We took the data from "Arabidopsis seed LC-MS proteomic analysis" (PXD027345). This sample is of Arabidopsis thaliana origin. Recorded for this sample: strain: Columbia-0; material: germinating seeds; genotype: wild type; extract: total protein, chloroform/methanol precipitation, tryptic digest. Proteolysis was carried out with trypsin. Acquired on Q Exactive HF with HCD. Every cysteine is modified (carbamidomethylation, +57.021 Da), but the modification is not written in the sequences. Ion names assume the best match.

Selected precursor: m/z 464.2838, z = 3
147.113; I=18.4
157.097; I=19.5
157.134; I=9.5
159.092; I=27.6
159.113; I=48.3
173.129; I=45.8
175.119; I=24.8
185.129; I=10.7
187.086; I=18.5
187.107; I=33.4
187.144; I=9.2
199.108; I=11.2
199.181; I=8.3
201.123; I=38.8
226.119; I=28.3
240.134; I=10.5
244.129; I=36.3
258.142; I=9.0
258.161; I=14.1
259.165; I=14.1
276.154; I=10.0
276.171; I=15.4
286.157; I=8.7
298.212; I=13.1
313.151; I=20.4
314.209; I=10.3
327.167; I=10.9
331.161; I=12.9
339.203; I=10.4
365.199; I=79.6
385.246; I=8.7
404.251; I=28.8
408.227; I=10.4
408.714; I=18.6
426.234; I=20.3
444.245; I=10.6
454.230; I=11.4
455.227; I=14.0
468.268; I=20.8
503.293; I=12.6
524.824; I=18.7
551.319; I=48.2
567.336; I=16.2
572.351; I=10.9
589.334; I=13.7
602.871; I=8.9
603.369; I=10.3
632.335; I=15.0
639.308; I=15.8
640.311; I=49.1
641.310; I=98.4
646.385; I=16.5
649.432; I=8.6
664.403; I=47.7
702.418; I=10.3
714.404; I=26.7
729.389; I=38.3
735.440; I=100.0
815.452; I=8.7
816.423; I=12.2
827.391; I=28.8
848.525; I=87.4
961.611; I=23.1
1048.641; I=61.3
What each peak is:
| m/z | ion |
|---|---|
| 735.44 | y6 |
| 848.53 | y7 |
| 1048.64 | y9 |
| 159.11 | a2 |
| 551.32 | y4 |
| 664.40 | y5 |
| 173.13 | internal-SL-CO |
| 201.12 | internal-SL |
| 244.13 | b3 |
| 187.11 | b2 |
| 404.25 | y3 |
| 226.12 | b3-H2O |
| 961.61 | y8 |
| 157.10 | internal-GV |
| 524.82 | y9++ |
| 147.11 | y1 |
| 646.39 | y12++ |
| 276.17 | internal-FK |
| 298.21 | internal-LLA |
| 331.16 | internal-SGVS |
| 185.13 | internal-LA |
| 314.21 | internal-SLL |
| 603.37 | y11++ M+1 |
| 276.15 | y2 |
| 157.13 | internal-LA-CO |
| 258.14 | y2-H2O |
| 602.87 | y11++ |
| 385.25 | internal-SLLA |
Top candidate: VSGVSLLALFKEK [99%]
Modified residues: none; Calculated mass: 1389.8232 Da; Precursor error: +4.6 ppm; Intensity explained: 53%; Bond coverage: 12 of 12; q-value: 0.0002; Neutral mass: 1389.830 Da